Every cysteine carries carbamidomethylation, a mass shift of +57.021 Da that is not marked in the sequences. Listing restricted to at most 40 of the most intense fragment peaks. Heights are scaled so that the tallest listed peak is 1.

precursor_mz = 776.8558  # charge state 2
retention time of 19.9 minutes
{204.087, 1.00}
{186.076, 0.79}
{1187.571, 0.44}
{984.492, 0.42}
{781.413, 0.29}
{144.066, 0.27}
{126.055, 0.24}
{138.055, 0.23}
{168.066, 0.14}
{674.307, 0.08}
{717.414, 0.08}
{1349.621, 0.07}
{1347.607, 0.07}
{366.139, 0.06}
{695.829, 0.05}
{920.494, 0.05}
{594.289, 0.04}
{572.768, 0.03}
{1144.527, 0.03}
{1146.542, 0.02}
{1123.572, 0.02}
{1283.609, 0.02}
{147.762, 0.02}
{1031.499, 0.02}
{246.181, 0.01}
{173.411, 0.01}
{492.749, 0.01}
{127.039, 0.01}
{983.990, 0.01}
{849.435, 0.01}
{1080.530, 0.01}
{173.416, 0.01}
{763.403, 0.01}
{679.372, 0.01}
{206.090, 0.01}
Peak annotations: -
Putative peptide: none found

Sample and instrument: Sample origin: Homo sapiens. Conditions of this sample: strain: OVCAR-3; material: total cell lysate; genotype: COSMC knockout (SimpleCell); medium: RPMI 1640 with 10% fetal calf serum; health: ovarian cancer; extract: VVA lectin weak affinity chromatography Tn-glycopeptide enrichment. Digest: trypsin. Mass spectrometer: Orbitrap Fusion. Fragmentation method: HCD.